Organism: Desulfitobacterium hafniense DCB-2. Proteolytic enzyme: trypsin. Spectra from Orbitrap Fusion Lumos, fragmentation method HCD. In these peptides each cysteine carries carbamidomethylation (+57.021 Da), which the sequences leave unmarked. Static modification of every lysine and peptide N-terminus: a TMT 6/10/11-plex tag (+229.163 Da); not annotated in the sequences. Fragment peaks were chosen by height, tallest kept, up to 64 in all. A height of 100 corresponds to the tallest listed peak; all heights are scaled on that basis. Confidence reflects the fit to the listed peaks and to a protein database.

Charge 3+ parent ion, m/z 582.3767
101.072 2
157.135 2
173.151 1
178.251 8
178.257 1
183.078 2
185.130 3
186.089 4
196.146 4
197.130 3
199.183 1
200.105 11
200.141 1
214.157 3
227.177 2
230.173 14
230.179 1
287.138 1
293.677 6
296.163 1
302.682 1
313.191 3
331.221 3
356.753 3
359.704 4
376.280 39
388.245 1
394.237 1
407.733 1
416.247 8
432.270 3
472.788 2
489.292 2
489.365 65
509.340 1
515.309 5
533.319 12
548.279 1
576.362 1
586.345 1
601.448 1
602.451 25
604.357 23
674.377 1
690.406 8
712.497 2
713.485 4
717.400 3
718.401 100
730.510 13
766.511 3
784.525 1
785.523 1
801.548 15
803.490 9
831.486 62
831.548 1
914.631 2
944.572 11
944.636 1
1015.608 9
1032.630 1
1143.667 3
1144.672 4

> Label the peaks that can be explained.
immonium Q: 101.072
LA-CO internal: 157.135
LA internal: 185.130
AN internal: 186.089
LL-CO internal: 199.183
AQ internal: 200.105
LL internal: 227.177
intact tag: 230.173
TAN internal: 287.138
LAQ internal: 313.191
b1+: 331.221
y1+: 376.280
b2+: 432.270
y2+: 489.365
b3-H2O+: 515.309
b3+: 533.319
a4+: 576.362
b4-H2O+: 586.345
y3+: 602.451
b4+: 604.357
a5+: 690.406
y4-H2O+: 712.497
y4-NH3+: 713.485
b5+: 718.401
y4+: 730.510
y5-NH3+: 784.525
y5+: 801.548
a6+: 803.490
b6+: 831.486
y6+: 914.631
b7+: 944.572
b8+: 1015.608
b9+: 1143.667
b9+ iso1: 1144.672

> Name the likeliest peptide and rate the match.
  TTTANLLAQILK | near certain, 99%

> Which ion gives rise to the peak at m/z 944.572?
You are looking at b7+ at m/z 944.572, which corresponds to the first 7 residues (TTTANLL), charge 1+.

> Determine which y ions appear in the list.
y1, y2, y3, y4, y5 and y6.

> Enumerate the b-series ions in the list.
b1, b2, b3, b4, b5, b6, b7, b8 and b9.